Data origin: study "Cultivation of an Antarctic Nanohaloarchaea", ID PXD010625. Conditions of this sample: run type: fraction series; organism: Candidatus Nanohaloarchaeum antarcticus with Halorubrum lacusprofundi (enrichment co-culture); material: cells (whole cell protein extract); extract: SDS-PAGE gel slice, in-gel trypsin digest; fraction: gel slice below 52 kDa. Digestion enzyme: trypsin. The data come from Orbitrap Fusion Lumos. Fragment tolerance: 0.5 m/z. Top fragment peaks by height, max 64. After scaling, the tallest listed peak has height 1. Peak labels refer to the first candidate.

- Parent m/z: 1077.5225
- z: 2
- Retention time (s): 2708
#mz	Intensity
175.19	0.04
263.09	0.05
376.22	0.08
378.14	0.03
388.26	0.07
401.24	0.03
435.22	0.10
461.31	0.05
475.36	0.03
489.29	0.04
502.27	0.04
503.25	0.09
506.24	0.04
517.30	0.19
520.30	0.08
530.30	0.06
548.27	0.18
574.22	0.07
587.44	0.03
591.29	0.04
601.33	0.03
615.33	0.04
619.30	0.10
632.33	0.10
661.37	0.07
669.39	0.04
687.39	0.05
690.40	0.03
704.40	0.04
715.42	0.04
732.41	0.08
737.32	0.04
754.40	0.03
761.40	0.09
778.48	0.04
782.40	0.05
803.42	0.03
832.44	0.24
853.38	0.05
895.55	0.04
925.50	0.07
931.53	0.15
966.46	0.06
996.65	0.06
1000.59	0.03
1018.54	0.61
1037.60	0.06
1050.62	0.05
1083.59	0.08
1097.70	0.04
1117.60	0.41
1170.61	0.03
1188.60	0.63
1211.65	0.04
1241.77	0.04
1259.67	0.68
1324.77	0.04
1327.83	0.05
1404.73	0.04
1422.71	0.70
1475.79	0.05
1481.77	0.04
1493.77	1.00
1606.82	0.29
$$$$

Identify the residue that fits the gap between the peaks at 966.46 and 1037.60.
Here the gap is 71.14, a match for alanine (A) with its residue mass of 71.04.

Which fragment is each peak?
175.19 is y1, 388.26 is y4, 517.30 is y5, 632.33 is y6, 761.40 is y7, 832.44 is y8, 931.53 is y9, 1018.54 is y10, 1117.60 is y11, 1188.60 is y12, 1259.67 is y13, 1422.71 is y14, 1493.77 is y15, 1606.82 is y16, 435.22 is b4, 548.27 is b5, 661.37 is b6, 732.41 is b7, 895.55 is b8, 966.46 is b9, 1037.60 is b10, 615.33 is y6-NH3, 1000.59 is y10-H2O, 1170.61 is y12-H2O, 1241.77 is y13-H2O, 1404.73 is y14-H2O, 1475.79 is y15-H2O, 530.30 is b5-H2O, 715.42 is b7-NH3, 520.30 is a5, 704.40 is a7

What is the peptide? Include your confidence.
- GDFDLIAYAAVSVAEDEAAAR, probability 99%